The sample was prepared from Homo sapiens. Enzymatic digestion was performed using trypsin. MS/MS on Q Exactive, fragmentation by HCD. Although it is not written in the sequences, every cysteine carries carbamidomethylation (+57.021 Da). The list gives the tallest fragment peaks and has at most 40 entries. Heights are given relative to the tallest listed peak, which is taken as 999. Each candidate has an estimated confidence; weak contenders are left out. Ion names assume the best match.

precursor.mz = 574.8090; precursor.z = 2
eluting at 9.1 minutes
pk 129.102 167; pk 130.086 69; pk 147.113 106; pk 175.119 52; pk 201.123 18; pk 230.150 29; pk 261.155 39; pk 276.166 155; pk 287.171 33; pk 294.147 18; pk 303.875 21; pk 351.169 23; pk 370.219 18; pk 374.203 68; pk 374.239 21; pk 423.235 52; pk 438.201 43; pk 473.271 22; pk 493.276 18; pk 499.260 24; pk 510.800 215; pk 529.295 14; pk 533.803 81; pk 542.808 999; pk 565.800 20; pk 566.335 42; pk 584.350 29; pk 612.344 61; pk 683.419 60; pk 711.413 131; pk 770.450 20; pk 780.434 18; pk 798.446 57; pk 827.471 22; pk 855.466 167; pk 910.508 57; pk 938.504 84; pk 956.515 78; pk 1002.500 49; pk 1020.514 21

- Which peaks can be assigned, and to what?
  - 147.11: y1 +K
- 294.15: y2 +M[+15.9949]
- 351.17: y3 +G
- 438.20: y4 +S
- 370.22: b3 +VNR
- 499.26: b4 +E
- 612.34: b5 +I
- 711.41: b6 +V
- 798.45: b7 +S
- 855.47: b8 +G
- 1002.50: b9 +M[+15.9949]
- 129.10: y1-H2O
- 130.09: y1-NH3
- 230.15: y2-CH4SO
- 287.17: y3-CH4SO
- 374.20: y4-CH4SO
- 473.27: y5-CH4SO
- 780.43: b7-H2O
- 938.50: b9-CH4SO
- 584.35: a5
- 683.42: a6
- 770.45: a7
- 827.47: a8
- 542.81: precursor-CH4SO++
- 565.80: precursor-H2O++

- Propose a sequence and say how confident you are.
  VNREIVSGM[+15.9949]K [0.99]

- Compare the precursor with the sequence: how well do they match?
  Since the calculated m/z is 574.8082, the error works out to +1.3 ppm.

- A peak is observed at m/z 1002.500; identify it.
  At m/z 1002.500: b9, corresponding to the first 9 residues (VNREIVSGM), charge 1+.